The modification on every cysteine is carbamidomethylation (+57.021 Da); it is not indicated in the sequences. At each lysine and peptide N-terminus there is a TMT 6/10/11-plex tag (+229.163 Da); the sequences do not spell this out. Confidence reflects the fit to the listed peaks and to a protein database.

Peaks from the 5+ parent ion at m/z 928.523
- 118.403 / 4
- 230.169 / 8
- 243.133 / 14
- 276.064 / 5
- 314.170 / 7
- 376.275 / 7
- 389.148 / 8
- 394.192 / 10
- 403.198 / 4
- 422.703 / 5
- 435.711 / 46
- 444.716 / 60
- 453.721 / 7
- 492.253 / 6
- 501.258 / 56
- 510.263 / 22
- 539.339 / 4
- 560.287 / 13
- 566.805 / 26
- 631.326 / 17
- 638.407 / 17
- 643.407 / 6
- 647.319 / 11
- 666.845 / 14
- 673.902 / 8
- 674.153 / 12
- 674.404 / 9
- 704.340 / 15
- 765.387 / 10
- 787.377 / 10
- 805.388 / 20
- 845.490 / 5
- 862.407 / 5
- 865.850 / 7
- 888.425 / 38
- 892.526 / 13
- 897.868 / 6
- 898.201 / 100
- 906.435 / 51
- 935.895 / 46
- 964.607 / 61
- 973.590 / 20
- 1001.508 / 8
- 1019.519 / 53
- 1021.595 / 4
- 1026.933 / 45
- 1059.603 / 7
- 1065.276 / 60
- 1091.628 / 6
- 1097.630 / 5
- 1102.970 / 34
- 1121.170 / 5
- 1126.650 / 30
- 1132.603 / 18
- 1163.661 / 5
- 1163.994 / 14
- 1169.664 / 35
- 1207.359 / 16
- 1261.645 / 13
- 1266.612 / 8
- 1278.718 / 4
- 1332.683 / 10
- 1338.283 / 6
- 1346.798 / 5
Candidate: DGSASGTTLLEALDCILPPTRPTDKPLRLPLQDVYK - high
Theoretical neutral mass: 4637.5711 Da; Organism: Mus musculus; Order taken from the database: D1-A4, P19-R21, P22-D24, K25-L29, P30-D33
Peak identities: whole tag at 230.17; internal LE at 243.13; internal DC at 276.06; internal LEA at 314.17; y1 at 376.28; internal LDC at 389.15; y2 at 539.34; b4 at 560.29; y3 at 638.41; y12^3+ at 643.41; b5 at 647.32; b6 at 704.34; b7-18 at 787.38; b7 at 805.39; y18^3+ at 865.85; b8-18 at 888.43; y19^3+ at 898.20; b8 at 906.44; y20^3+ at 935.90; y12^2+ at 964.61; y21^3+ at 973.59; b9-18 at 1001.51; b9 at 1019.52; y22^3+ at 1026.93; y23^3+ at 1065.28; y7 at 1091.63; y24^3+ at 1102.97; y15^2+ at 1121.17; y25^3+ at 1126.65; b10 at 1132.60; y26^3+ at 1169.66; y27^3+ at 1207.36; b11 at 1261.65; b12 at 1332.68; y19-17^2+ at 1338.28; y19^2+ at 1346.80

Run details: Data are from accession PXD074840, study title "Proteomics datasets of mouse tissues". Species sampled: Mus musculus. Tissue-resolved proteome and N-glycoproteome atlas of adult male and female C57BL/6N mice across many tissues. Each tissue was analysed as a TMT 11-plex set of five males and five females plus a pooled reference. The sample: strain: C57BL/6N; sex: male and female mixed in TMT set. The digestion used trypsin. Recorded with HCD fragmentation (instrument: Orbitrap Exploris 240).